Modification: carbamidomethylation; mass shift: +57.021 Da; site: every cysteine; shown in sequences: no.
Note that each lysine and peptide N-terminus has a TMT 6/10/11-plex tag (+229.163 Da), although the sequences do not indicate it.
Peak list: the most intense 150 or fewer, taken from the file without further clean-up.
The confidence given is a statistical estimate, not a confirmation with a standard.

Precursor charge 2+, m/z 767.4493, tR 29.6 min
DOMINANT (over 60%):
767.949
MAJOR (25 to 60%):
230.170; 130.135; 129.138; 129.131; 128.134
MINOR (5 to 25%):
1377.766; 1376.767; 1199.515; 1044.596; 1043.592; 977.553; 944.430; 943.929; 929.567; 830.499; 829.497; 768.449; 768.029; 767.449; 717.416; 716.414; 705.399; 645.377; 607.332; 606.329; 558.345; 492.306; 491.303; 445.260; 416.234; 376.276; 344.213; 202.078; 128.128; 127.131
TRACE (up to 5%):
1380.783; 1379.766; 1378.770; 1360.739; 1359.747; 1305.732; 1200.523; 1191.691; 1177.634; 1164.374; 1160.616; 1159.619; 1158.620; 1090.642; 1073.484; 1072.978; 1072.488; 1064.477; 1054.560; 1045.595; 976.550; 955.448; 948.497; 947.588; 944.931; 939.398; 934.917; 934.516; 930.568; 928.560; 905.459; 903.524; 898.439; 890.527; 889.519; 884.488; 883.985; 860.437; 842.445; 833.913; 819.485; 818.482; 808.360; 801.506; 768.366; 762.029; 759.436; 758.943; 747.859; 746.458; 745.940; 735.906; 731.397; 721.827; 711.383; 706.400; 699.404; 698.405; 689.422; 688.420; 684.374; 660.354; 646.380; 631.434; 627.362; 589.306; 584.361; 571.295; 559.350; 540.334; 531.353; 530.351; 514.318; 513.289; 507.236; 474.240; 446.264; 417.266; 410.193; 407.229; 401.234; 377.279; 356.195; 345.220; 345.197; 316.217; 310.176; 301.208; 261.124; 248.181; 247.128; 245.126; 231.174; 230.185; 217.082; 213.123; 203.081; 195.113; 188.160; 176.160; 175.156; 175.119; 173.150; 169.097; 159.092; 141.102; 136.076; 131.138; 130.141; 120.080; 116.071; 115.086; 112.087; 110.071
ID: NTISAIVN(+0.98)DK
Estimated probability: 99%
PTMs: deamidation on N8
Chemical formula: C61[13C]8H118N14[15N]2O22
Precursor mass error: +1.6 ppm
Protein match: Threonine--tRNA ligase (thrS, A0A411DN11)
Residues: 34-43
Observed mass: 1532.884 Da
Order not fixed by the main ion series: none
Ions assigned:
m/z 129.131: reporter ion
m/z 129.138: reporter ion
m/z 130.135: reporter ion
m/z 230.170: cleaved tag
m/z 128.134: reporter ion
m/z 127.131: reporter ion
m/z 128.128: reporter ion
m/z 491.303: y2
m/z 376.276: y1
m/z 606.329: y3
m/z 445.260: b2
m/z 716.414: b5
m/z 492.306: y2 isotope
m/z 717.416: b5 isotope
m/z 645.377: b4
m/z 829.497: b6
m/z 607.332: y3 isotope
m/z 344.213: b1
m/z 558.345: b3
m/z 705.399: y4
m/z 1043.592: b8
m/z 767.449: p++
m/z 377.279: y1 isotope
m/z 706.400: y4 isotope
m/z 417.266: a2
m/z 928.560: b7
m/z 646.380: b4 isotope
m/z 976.550: y7
m/z 559.350: b3 isotope
m/z 231.174: cleaved tag isotope
m/z 818.482: y5
m/z 530.351: a3
m/z 316.217: a1
m/z 446.264: b2 isotope
m/z 889.519: y6
m/z 1158.620: b9
m/z 890.527: y6 isotope
m/z 819.485: y5 isotope
m/z 698.405: b5-H2O
m/z 130.141: reporter ion
m/z 401.234: y5-NH3++
m/z 688.420: a5
m/z 801.506: a6
m/z 531.353: a3 isotope
m/z 131.138: reporter ion
m/z 540.334: b3-H2O
m/z 589.306: y3-NH3
m/z 345.220: b1 isotope
m/z 627.362: b4-H2O

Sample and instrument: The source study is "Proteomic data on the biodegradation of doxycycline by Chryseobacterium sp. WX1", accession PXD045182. The sample analysed here came from Chryseobacterium sp. P567. Sample conditions: strain: WX1; material: cells; time: 24 h; medium: doxycycline degradation medium. Proteins were digested with trypsin. Fragmentation was carried out by HCD, with Orbitrap Exploris 480 as the instrument.